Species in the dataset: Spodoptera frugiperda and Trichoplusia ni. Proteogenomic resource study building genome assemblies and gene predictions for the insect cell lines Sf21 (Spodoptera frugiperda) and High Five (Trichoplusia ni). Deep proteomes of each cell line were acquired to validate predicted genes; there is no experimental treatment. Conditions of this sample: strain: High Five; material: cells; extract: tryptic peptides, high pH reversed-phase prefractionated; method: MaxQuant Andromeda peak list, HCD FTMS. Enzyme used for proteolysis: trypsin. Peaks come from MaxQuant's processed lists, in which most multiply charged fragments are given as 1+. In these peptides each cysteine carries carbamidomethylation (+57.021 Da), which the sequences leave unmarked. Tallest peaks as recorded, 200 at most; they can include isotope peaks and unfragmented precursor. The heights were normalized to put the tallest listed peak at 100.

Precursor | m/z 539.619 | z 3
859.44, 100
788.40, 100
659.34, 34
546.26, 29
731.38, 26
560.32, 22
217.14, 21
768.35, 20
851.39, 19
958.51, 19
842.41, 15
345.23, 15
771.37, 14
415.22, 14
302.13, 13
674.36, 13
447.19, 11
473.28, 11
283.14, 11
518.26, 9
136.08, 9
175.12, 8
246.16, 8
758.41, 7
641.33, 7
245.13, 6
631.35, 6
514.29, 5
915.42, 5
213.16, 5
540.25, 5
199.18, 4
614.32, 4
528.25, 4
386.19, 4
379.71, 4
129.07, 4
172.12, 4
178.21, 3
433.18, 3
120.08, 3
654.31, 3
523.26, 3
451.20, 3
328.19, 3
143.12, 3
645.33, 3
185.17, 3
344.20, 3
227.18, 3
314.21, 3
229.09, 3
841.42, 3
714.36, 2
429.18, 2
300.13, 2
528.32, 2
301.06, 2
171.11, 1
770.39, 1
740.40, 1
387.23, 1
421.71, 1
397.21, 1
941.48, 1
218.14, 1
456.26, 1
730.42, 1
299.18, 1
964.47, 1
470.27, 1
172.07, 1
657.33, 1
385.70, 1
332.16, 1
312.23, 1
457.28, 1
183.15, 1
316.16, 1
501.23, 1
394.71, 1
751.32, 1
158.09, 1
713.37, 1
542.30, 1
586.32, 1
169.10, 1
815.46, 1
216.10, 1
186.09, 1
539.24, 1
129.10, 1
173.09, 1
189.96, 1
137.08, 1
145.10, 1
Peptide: MLSDVLVAGGNSQVAR (99%)
Intensity explained: 78% | Bond coverage: 14 of 15 | Observed mass: 1615.835 Da | Order taken from the database: M1-L2
Explained peaks:
175.12,y1
246.16,y2
345.23,y3
473.28,y4
560.32,y5
674.36,y6
731.38,y7
788.40,y8
394.71,y8++
859.44,y9
958.51,y10
245.13,b2
332.16,b3
447.19,b4
546.26,b5
659.34,b6
758.41,b7
158.09,y1-NH3
456.26,y4-NH3
657.33,y6-NH3
713.37,y7-H2O
714.36,y7-NH3
770.39,y8-H2O
771.37,y8-NH3
385.70,y8-H2O++
386.19,y8-NH3++
842.41,y9-NH3
421.71,y9-NH3++
941.48,y10-NH3
429.18,b4-H2O
528.25,b5-H2O
641.33,b6-H2O
740.40,b7-H2O
217.14,a2
631.35,a6
129.07,int. AG
143.12,int. VA-CO
171.11,int. VA
172.07,int. GN
185.17,int. VL-CO
186.09,int. AGG
213.16,int. VL
216.10,int. SQ
229.09,int. GGN
300.13,int. AGGN
302.13,int. SDV
312.23,int. VLV
328.19,int. DVL
415.22,int. LSDV
218.14,a2 13C